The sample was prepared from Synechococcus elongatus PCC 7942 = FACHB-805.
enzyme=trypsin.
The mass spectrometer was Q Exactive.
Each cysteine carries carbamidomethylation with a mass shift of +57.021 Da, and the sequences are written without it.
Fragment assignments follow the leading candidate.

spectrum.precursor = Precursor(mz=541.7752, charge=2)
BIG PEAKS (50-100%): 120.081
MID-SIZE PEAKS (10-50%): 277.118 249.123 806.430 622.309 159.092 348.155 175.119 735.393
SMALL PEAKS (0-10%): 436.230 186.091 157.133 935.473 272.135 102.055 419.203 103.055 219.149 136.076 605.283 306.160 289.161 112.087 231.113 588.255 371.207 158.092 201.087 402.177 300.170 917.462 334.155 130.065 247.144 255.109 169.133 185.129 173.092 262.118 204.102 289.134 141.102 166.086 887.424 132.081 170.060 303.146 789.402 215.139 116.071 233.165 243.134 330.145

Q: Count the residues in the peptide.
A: Number of residues: 8.

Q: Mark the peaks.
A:
y1	175.119
y2	289.161
y3	436.230
y4	622.309
y5	735.393
y6	806.430
y7	935.473
b2	277.118
b3	348.155
y1-NH3	158.092
y2-NH3	272.135
y3-NH3	419.203
y4-NH3	605.283
y4-NH3 2+	303.146
y6-NH3	789.402
y7-H2O	917.462
b3-H2O	330.145
a2	249.123
int. AI-CO	157.133
int. EA-CO	173.092
int. AI	185.129
int. EA	201.087
int. FN	262.118
int. IW	300.170
int. WF-CO	306.160
int. WF	334.155
int. AIW	371.207
imm. E	102.055
imm. R-NH3	112.087
imm. F	120.081
imm. W	159.092

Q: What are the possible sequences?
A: FEAIWFNR 0.99